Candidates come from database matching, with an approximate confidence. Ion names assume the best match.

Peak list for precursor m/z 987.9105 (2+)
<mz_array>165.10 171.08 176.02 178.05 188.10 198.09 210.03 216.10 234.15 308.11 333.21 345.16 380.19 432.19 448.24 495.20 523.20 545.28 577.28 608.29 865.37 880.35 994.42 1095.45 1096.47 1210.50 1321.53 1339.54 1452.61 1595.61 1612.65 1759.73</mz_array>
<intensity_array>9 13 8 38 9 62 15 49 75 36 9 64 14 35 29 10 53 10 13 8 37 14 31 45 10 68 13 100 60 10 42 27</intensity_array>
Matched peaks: 234.15 -> y2 +SK | 333.21 -> y3 +V | 448.24 -> y4 +D | 577.28 -> y5 +E | 865.37 -> y7 +C(+57.02)Q | 994.42 -> y8 +E | 1095.45 -> y9 +T | 1210.50 -> y10 +D | 1339.54 -> y11 +E | 1452.61 -> y12 +L | 1612.65 -> y13 +C(+57.02) | 1759.73 -> y14 +F | 216.10 -> b2 +(+57.02)-AS | 523.20 -> b4 +FC(+57.02) | 880.35 -> b7 +LED | 1321.53 -> y11-H2O | 1595.61 -> y13-NH3 | 198.09 -> b2-H2O | 345.16 -> b3-H2O | 188.10 -> a2 | 495.20 -> a4 | 308.11 -> int FC(+57.02)
Rank 1: (+57.02)-ASFC(+57.02)LEDTEC(+57.02)QEDVSK
Estimated confidence: 0.70
Next best: something unlisted 0.30

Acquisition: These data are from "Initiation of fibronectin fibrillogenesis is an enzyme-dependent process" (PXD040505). The sample analysed here came from Homo sapiens. Digestion of the proteins employed trypsin. Which fragmentation method? HCD.